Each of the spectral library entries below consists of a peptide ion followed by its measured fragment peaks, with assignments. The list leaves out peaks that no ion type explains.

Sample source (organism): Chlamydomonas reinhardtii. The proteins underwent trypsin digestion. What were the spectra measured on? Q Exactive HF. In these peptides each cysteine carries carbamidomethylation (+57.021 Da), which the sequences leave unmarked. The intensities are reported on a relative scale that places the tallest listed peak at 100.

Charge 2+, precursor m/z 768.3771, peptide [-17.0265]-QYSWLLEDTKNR
159.092, 7 = immonium W
175.119, 2 = y1
199.180, 2 = internal LL-CO
227.175, 1 = internal LL
246.124, 1 = internal SW-CO
274.119, 2 = internal SW
289.161, 1 = y2
345.107, 1 = b3-NH3
362.132, 1 = b3
438.233, 2 = y7++
518.305, 19 = y4
520.219, 15 = a4
530.205, 16 = b4-H2O
548.214, 10 = b4
633.325, 15 = y5
661.299, 3 = b5
762.373, 44 = y6
875.458, 100 = y7
988.541, 65 = y8
Confidence: 0.99

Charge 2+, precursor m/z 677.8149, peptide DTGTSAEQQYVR
136.076, 1 = immonium Y
159.077, 1 = internal TG
175.119, 5 = y1
189.087, 4 = a2
199.071, 2 = b2-H2O
274.188, 2 = y2
329.147, 1 = internal AEQ
347.155, 2 = a4
375.148, 3 = b4
437.248, 3 = y3
565.314, 7 = y4
693.367, 30 = y5
822.415, 43 = y6
893.448, 47 = y7
980.477, 100 = y8
1081.535, 14 = y9
1138.542, 52 = y10
Confidence: 0.99